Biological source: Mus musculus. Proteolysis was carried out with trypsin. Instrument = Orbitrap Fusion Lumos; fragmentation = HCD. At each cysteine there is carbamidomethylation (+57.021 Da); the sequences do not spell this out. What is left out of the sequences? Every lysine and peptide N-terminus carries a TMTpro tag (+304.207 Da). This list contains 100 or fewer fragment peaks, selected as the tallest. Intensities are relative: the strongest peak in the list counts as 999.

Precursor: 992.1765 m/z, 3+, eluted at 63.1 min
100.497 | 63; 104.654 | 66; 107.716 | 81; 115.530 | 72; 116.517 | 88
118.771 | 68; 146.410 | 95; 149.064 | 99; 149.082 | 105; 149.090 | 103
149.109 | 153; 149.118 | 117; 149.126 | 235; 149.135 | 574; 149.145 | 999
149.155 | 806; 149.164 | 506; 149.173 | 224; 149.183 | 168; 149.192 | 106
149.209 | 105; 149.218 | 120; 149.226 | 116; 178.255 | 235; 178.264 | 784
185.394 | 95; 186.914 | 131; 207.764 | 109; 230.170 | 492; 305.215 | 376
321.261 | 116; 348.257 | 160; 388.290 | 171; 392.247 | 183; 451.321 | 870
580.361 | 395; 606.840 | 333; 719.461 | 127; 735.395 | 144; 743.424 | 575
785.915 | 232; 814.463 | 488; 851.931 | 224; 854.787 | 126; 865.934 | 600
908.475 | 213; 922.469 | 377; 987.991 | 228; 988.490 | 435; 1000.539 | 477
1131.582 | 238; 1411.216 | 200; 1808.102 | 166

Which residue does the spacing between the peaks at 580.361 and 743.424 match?
Gap: 163.063 | Match: tyrosine (Y) | Residue mass: 163.063

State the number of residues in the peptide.
It has 17 residues.

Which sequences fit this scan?
SSGEKDEQTCLMWAYEK
Confidence in the match: almost certain
Next best: -

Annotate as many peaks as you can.
| m/z | ion |
|---|---|
| 451.321 | y1 |
| 580.361 | y2 |
| 743.424 | y3 |
| 814.463 | y4 |
| 1000.539 | y5 |
| 1131.582 | y6 |
| 392.247 | b1 |
| 606.840 | b6^2 |
| 735.395 | b8^2 |
| 785.915 | b9^2 |
| 865.934 | b10^2 |
| 922.469 | b11^2 |
| 987.991 | b12^2 |
| 305.215 | tag ion |
| 988.490 | b12^2 13C |

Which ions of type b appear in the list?
b1, b6, b8, b9, b10, b11 and b12.

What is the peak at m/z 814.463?
You are looking at y4 at m/z 814.463, which corresponds to the last 4 residues (AYEK), charge 1+.